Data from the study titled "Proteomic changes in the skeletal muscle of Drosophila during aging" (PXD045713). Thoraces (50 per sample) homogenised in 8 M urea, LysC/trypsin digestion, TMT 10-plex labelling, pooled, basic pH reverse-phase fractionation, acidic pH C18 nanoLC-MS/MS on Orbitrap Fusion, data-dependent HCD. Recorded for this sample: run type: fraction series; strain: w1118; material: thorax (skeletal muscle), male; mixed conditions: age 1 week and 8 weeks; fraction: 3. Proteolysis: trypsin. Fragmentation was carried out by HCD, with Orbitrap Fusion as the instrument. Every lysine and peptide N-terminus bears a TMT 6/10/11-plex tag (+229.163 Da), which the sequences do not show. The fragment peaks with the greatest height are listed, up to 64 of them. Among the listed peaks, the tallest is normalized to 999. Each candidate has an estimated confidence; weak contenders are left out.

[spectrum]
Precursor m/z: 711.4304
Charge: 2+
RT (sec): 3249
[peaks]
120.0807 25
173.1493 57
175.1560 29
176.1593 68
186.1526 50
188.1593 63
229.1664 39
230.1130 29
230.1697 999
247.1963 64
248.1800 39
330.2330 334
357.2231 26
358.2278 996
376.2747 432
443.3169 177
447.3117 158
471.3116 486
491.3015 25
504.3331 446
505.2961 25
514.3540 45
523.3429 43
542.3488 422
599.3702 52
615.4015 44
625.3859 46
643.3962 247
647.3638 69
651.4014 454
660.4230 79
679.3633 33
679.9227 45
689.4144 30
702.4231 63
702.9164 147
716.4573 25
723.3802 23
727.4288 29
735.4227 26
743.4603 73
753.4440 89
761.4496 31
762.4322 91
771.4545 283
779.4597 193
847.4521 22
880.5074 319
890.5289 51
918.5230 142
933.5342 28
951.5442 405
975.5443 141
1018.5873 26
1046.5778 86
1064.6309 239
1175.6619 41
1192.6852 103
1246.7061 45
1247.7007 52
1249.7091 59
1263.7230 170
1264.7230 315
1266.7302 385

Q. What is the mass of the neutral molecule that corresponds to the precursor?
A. 1420.846 Da, where the mass equals 2 times (m/z − 1.00728).

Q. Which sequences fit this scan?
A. QIATQFGAK
Estimated confidence: 0.99

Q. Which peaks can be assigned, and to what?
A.
230.1697 → cleaved tag
358.2278 → b1
471.3116 → b2
651.4014 → y4
504.3331 → y3
376.2747 → y1
542.3488 → b3
951.5442 → y7
330.2330 → a1
880.5074 → y6
771.4545 → b5
643.3962 → b4
1064.6309 → y8
779.4597 → y5
443.3169 → a2
447.3117 → y2
702.9164 → parent-NH3++
918.5230 → b6
975.5443 → b7
762.4322 → y5-NH3
753.4440 → b5-H2O
1046.5778 → b8
743.4603 → a5
702.4231 → parent-H2O++
890.5289 → a6
625.3859 → b4-H2O
514.3540 → a3
615.4015 → a4
230.1130 → internal-TQ
933.5342 → y7-H2O
1018.5873 → a8
120.0807 → immonium F

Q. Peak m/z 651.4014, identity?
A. The annotation at m/z 651.4014 is y4, which stands for the last 4 residues (FGAK), charge 1+.

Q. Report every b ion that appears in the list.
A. b1, b2, b3, b4, b5, b6, b7 and b8.